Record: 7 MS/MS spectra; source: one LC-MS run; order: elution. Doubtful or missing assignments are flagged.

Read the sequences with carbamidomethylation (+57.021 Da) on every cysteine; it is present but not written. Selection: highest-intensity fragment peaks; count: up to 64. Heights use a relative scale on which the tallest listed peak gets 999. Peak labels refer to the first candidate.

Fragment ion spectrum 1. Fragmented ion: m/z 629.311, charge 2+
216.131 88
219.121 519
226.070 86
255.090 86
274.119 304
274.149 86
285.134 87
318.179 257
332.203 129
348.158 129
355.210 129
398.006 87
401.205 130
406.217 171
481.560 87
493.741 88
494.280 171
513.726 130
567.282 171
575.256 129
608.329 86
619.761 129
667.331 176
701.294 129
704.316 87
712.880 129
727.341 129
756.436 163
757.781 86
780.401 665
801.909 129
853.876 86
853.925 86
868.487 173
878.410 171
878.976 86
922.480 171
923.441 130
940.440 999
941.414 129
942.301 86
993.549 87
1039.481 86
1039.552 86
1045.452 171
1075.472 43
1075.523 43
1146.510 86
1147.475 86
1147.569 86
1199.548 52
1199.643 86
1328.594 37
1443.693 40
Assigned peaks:
940.440	y_9+
780.401	y_8+
219.121	b_2+
318.179	b_3+
667.331	y_7+
406.217	y_4+
923.441	y_9-NH3+
1039.481	y_10+
Rank 1: FAVCLSSSTSAK
How sure: good, 90%

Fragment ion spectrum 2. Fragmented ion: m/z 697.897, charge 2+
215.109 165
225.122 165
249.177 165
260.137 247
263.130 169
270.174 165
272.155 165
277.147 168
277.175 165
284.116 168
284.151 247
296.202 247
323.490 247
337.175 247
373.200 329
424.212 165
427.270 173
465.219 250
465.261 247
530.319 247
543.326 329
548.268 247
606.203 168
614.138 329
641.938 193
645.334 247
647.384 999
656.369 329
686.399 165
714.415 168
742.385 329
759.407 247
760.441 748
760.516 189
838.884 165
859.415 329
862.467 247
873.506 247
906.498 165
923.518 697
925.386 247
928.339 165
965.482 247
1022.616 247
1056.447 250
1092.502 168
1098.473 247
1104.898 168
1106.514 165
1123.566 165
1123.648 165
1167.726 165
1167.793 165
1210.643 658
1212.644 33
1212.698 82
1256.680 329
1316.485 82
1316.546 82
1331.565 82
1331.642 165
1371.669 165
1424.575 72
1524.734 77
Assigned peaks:
647.384	y_6+
760.441	y_7+
923.518	y_8+
1210.643	y_11+
373.200	b_4+
543.326	y_5-NH3+
1022.616	y_9+
272.155	b_3+
906.498	y_8-NH3+
1123.648	y_10+
Rank 1: IASTVYLSQATLK
How sure: firm, 99%

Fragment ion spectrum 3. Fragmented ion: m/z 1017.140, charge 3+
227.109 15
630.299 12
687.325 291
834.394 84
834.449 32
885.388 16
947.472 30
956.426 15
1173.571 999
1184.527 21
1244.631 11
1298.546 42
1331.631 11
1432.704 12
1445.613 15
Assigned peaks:
1173.571	y_11+
687.325	y_7+
834.394	y_8+
1298.546	b_13+
947.472	y_9+
1184.527	b_12+
885.388	b_9+
1445.613	b_14+
956.426	b_10+
630.299	y_6+
1432.704	y_14+
1244.631	y_12+
1331.631	y_13+
Rank 1: ATSTTGDHNADLNFATTSAPELFGPDEAAK
How sure: good, 90%

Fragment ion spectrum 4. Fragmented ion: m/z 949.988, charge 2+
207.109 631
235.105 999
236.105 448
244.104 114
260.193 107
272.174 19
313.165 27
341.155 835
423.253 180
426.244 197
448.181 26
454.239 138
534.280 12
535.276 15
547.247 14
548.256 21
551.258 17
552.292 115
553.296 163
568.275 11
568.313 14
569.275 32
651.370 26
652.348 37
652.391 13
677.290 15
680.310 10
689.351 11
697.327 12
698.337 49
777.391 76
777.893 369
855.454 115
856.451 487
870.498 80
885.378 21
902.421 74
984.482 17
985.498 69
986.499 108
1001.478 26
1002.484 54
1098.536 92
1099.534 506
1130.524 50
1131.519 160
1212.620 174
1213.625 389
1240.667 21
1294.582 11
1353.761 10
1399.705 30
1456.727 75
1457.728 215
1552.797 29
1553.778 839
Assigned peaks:
235.105	b_2+
341.155	int(PGW)
207.109	a_2+
423.253	y_3+
454.239	int(IPGW)
552.292	y_4+
855.454	y_7+
260.193	y_2+
1098.536	y_9+
651.370	y_5+
448.181	int(NEGF)
984.482	y_8+
535.276	y_4-NH3+
697.327	int(PGWINE)
534.280	y_4-H2O+
568.275	int(PGWIN)
Rank 1: YAIPGWINEGFVEYIK
How sure: firm, 99%

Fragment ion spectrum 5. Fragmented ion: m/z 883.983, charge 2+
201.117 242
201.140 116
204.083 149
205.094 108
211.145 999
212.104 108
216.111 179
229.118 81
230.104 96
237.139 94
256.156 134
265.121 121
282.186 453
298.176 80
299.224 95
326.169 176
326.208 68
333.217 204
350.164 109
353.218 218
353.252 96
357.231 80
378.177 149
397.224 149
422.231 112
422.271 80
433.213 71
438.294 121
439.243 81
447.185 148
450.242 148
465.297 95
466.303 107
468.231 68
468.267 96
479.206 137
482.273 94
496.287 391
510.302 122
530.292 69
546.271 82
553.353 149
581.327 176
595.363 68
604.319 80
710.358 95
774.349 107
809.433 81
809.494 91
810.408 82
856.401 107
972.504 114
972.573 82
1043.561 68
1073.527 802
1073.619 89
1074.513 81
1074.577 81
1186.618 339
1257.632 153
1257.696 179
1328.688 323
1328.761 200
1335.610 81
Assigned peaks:
1073.527	y_9+
496.287	y_4+
1186.618	y_10+
1328.688	y_12+
201.117	a_2+
353.218	int(PLAA)
333.217	y_3+
1257.696	y_11+
326.169	b_3+
581.327	b_6+
479.206	int(TYVD)
510.302	b_5+
972.504	y_8+
350.164	int(VYS)
466.303	int(PLAAI)
710.358	y_6+
229.118	b_2+
439.243	b_4+
809.433	y_7+
1074.513	y_9+ M+1
298.176	a_3+
595.363	y_5+
Rank 1: DLPLAAITYVDVYSVK
How sure: firm, 99%

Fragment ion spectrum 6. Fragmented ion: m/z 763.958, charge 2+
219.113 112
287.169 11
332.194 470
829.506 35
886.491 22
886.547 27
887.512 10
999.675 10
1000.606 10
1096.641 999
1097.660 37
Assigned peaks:
1096.641	y_10+
332.194	b_3+
219.113	b_2+
1097.660	y_10+ M+1
829.506	y_7+
886.491	y_8+
Rank 1: FALVPLGPPLLAYR
How sure: good, 90%

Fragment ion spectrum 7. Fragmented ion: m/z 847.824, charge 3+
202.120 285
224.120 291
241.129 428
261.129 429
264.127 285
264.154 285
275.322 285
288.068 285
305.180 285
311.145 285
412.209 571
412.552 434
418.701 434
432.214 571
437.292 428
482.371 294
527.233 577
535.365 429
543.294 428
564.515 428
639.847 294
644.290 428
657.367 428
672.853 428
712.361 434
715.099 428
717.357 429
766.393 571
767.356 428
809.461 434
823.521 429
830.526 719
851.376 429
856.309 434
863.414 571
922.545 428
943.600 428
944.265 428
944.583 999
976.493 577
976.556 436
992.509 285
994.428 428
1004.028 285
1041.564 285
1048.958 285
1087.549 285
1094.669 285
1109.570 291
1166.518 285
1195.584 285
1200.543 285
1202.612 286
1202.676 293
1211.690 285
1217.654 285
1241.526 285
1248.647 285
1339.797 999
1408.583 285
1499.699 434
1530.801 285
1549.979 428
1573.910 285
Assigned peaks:
1339.797	y_12+
830.526	y_7+
943.600	y_8+
1202.676	b_12+
305.180	y_3+
Rank 1: LLPAAKPDGEPLPEGLLWLLLTGK
How sure: tentative, 60%

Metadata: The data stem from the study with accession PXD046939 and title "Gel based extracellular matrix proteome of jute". This one is from Corchorus olitorius. The study builds a reference extracellular matrix (cell wall) proteome of jute seedlings, the stem-rot-susceptible cultivar O-4. The ECM fraction was purified by mechanical disruption and CaCl2 extraction, checked for purity against crude extract and supernatants on 1-D gels, and gel bands of the enriched fraction were identified by LC-MS/MS in three biological replicates. The digest was prepared with trypsin. Mass spectrometer: TripleTOF 6600.